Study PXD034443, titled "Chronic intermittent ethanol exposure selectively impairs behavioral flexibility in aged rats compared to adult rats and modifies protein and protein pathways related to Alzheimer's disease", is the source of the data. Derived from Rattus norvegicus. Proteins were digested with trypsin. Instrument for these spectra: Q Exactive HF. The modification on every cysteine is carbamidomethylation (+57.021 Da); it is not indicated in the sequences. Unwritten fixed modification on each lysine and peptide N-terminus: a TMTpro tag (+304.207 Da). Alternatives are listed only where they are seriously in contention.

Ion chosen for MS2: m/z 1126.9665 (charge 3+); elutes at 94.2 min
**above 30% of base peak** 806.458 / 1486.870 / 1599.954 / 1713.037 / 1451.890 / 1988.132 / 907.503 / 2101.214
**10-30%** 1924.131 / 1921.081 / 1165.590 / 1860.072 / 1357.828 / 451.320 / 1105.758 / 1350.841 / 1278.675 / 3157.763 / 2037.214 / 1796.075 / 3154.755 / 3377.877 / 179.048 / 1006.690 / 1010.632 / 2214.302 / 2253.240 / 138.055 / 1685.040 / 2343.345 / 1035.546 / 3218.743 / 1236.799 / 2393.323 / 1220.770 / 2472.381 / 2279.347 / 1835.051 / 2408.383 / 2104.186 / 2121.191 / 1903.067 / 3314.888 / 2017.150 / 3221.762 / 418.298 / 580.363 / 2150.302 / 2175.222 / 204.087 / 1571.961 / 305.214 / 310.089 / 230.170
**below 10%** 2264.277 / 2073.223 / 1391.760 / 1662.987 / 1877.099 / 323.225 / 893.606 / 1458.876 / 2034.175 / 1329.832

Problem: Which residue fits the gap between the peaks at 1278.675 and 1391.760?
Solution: The interval measures 113.085 and matches leucine or isoleucine (L/I), residue mass 113.084.

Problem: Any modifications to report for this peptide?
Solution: Yes. Modification list: oxidation on M10.

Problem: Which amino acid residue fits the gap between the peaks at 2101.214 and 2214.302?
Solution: Gap: 113.088 | Match: leucine or isoleucine (L/I) | Residue mass: 113.084

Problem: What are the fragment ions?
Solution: 451.32 -> y1 +K | 580.36 -> y2 +E | 806.46 -> y4 +PE | 907.50 -> y5 +T | 1165.59 -> y7 +EE | 1278.68 -> y8 +L | 1391.76 -> y9 +L | 418.30 -> b1 +I | 1010.63 -> b3 +CK | 1220.77 -> b5 +PL | 1357.83 -> b6 +H | 1486.87 -> b7 +E | 1599.95 -> b8 +L | 1713.04 -> b9 +I | 1860.07 -> b10 +M(ox) | 1988.13 -> b11 +Q | 2101.21 -> b12 +L | 2214.30 -> b13 +L | 2343.35 -> b14 +E | 2472.38 -> b15 +E | 1796.08 -> b10-CH4SO | 1924.13 -> b11-CH4SO | 2037.21 -> b12-CH4SO | 2150.30 -> b13-CH4SO | 2279.35 -> b14-CH4SO | 2408.38 -> b15-CH4SO | 1329.83 -> a6 | 1458.88 -> a7 | 1571.96 -> a8 | 1685.04 -> a9 | 2073.22 -> a12 | 305.21 -> whole tag

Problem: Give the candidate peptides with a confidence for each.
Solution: ICKPLHELIM(ox)QLLEETPEEK
Confidence in the match: 0.99

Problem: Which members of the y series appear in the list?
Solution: y1, y2, y4, y5, y7, y8 and y9.